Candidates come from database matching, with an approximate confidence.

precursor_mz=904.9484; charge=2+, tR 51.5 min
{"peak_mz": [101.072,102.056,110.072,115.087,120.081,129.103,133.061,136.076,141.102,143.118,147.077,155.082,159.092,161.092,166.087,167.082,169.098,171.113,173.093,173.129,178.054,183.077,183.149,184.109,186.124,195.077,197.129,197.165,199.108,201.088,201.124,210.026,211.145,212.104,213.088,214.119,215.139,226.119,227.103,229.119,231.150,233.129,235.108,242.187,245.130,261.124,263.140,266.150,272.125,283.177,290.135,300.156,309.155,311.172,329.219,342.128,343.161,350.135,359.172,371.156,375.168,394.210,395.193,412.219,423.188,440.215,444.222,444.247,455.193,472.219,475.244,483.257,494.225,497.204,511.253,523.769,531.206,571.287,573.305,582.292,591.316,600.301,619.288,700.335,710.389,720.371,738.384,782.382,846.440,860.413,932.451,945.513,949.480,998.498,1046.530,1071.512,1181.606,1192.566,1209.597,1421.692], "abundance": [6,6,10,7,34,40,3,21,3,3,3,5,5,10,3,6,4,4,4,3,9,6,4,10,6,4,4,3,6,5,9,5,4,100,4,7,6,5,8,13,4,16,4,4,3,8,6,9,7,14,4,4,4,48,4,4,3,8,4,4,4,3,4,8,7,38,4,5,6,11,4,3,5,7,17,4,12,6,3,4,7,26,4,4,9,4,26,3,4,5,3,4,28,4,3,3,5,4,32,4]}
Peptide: KLSDFFPNPYPNVEAA (99%)
Modified residues: none | Monoisotopic mass: 1807.8781 Da | Mass error: +2.3 ppm | Explained intensity: 47% | Cleavages seen: 10 of 15 | Precursor neutral mass: 1807.882 Da
Interpreted peaks:
ion	m/z
imm(E)	102.056
imm(F)	120.081
imm(Y)	136.076
y2	161.092
b2	242.187
y3-H2O	272.125
y3	290.135
internal VEA	300.156
internal PNP	309.155
internal PNV	311.172
b3	329.219
internal NVE	343.161
internal SDF	350.135
internal FPN	359.172
internal NPY	375.168
internal PNVE	440.215
b4	444.247
internal PNPY	472.219
b8^2	475.244
internal SDFF	497.204
internal PNVEA	511.253
b9^2	523.769
internal PYPNV	571.287
b5-H2O	573.305
y6-H2O	582.292
b5	591.316
y6	600.301
internal PYPNVE	700.335
a6	710.389
b6-H2O	720.371
b6	738.384
y8	860.413
b8-NH3	932.451
b8	949.480
b9	1046.530
y10	1071.512
a10	1181.606
b10-NH3	1192.566
b10	1209.597

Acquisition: The sample comes from Macrostomum lignano. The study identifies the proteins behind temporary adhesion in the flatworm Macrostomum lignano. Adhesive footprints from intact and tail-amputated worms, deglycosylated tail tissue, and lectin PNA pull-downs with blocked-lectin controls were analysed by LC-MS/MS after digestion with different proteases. Recorded for this sample: strain: DV1; material: tail tissue; extract: deglycosylated. Peptides were generated by digestion with Lys-N. Acquisition details: instrument Q Exactive, fragmentation HCD.